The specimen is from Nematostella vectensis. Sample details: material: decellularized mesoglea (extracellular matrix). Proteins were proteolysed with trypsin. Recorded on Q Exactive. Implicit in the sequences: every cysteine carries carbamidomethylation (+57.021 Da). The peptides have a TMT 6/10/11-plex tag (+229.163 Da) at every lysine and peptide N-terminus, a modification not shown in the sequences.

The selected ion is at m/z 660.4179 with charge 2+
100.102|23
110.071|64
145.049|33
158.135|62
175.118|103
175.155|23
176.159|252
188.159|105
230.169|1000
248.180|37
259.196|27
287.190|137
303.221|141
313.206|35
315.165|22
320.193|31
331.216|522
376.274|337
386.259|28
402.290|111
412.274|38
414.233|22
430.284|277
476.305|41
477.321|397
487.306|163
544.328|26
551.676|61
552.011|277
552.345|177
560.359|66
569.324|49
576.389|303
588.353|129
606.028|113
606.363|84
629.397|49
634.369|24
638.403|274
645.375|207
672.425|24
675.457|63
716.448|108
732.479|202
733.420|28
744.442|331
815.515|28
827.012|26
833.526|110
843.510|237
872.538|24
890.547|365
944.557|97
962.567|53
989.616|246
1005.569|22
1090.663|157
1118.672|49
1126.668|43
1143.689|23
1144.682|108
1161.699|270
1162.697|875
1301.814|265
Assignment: TVGTGVVTK [0.99]
Calculated monoisotopic mass: 1318.8226 Da; Precursor mass error: -1.0 ppm; Share of listed intensity explained: 57%; Backbone bonds with an ion: 8 of 8; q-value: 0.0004; Protein: Elongation factor Tu (NEMVEDRAFT_v1g229673, A7S8T2); Location: 393-401; Order not fixed by the main ion series: none
Assignments:
230.169: intact tag
331.216: b1
477.321: y2
890.547: y7
376.274: y1
744.442: b6
576.389: y3
430.284: b2
989.616: y8
843.510: b7
645.375: b5
732.479: y5
487.306: b3
303.221: a1
588.353: b4
402.290: a2
833.526: y6
716.448: a6
944.557: b8
560.359: a4
675.457: y4
412.274: b2-H2O
815.515: y6-H2O
872.538: y7-H2O
315.165: int(VGTG)